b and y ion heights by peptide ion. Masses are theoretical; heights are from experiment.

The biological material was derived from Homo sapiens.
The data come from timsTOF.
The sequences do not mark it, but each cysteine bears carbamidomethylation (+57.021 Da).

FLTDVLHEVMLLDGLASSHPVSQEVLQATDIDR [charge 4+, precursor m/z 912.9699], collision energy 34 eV
290.146 100 y2
466.246 51 y8++
580.301 70 y10++
619.305 56 y5
649.844 63 b11++
690.342 38 y6
818.400 54 y7
848.953 48 b15++
931.484 42 y8
976.987 34 y18++
1033.529 48 y19++
1185.597 41 b10
1310.160 56 b24++
1359.694 39 b25++

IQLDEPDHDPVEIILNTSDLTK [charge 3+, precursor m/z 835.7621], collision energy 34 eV
242.150 66 b2
248.160 52 y2
355.234 50 b3
446.243 61 y8++
470.261 75 b4
476.271 33 y4
502.785 14 y9++
532.238 48 b9++
559.327 58 y10++
563.304 46 y5
580.765 49 b10++
599.304 22 b5
623.848 61 y11++
630.299 58 b11++
664.351 50 y6
694.820 96 b12++
751.362 100 b13++
778.394 77 y7
779.422 33 y14++
807.904 63 b14++
864.446 25 b15++
891.478 46 y8
921.468 65 b16++
948.442 13 b8
953.991 26 y17++
971.991 46 b17++
1004.562 24 y9
1063.469 25 b9
1076.026 36 y19++
1117.646 22 y10
1129.563 23 b20++
1132.568 39 y20++
1246.689 22 y11
1259.590 17 b11
1388.633 42 b12
1614.801 22 b14

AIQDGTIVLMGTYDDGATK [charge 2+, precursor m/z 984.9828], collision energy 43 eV
248.160 21 y2
313.187 32 b3
376.219 28 y4
428.214 76 b4
485.235 80 b5
586.283 78 b6
606.273 28 y6
699.367 46 b7
769.336 22 y7
798.436 100 b8
870.384 51 y8
911.520 54 b9
927.405 36 y9
1042.560 47 b10
1058.446 55 y10
1171.530 43 y11
1270.598 19 y12
1383.682 37 y13
1541.752 24 y15

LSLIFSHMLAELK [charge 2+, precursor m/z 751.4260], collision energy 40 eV
260.197 80 y2
314.207 71 b3
389.239 18 y3
427.292 63 b4
460.277 26 y4
573.361 26 y5
574.360 34 b5
661.392 27 b6
704.401 100 y6
798.451 46 b7
841.460 58 y7
928.492 84 y8
929.491 43 b8
1042.575 45 b9
1075.560 61 y9
1113.613 20 b10
1188.645 18 y10
1242.655 18 b11
1301.729 33 y11
1355.739 15 b12
1388.761 13 y12

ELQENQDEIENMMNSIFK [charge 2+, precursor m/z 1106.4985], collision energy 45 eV
243.134 75 b2
294.181 48 y2
371.193 70 b3
494.297 88 y4
500.235 73 b4
608.340 43 y5
614.278 27 b5
739.381 60 y6
742.337 73 b6
857.364 39 b7
870.421 29 y7
984.464 100 y8
986.406 26 b8
1099.490 69 b9
1113.507 91 y9
1226.591 25 y10
1228.533 20 b10
1355.633 32 y11
1470.660 40 y12

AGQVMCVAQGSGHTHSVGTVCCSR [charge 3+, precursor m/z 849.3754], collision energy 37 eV
257.124 71 b3
356.193 84 b4
487.233 54 b5
581.758 64 y10++
582.212 24 y4
632.282 78 y11++
647.264 48 b6
746.332 31 b7
772.838 54 y14++
782.328 36 y6
801.349 94 y15++
839.350 54 y7
854.388 64 b17++
865.378 50 y16++
900.897 100 y17++
945.428 24 b9
950.431 50 y18++
1002.450 39 b10
1025.450 36 y9
1030.446 63 y19++
1089.482 30 b11
1095.967 39 y20++
1145.501 69 y21++
1146.503 52 b12
1162.509 26 y10
1263.557 19 y11

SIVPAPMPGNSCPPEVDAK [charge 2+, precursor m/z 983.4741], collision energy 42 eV
201.123 100 b2
300.192 69 b3
397.245 67 b4
696.375 20 b7
755.393 57 y7
1002.456 67 y9
1211.555 34 b12

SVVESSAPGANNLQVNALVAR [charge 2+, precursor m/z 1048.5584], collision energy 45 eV
458.309 92 y4
660.320 100 b7
870.516 44 y8
1113.517 71 b12
1436.797 57 y14

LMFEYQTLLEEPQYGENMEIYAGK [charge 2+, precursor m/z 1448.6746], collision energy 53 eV
438.235 53 y4
521.243 52 b4
551.319 54 y5
680.361 27 y6
811.402 26 y7
812.365 58 b6
925.445 100 y8
1026.496 44 b8
1111.509 23 y10
1139.581 44 b9
1268.623 44 b10
1397.666 20 b11
1499.683 31 y13
1628.726 48 y14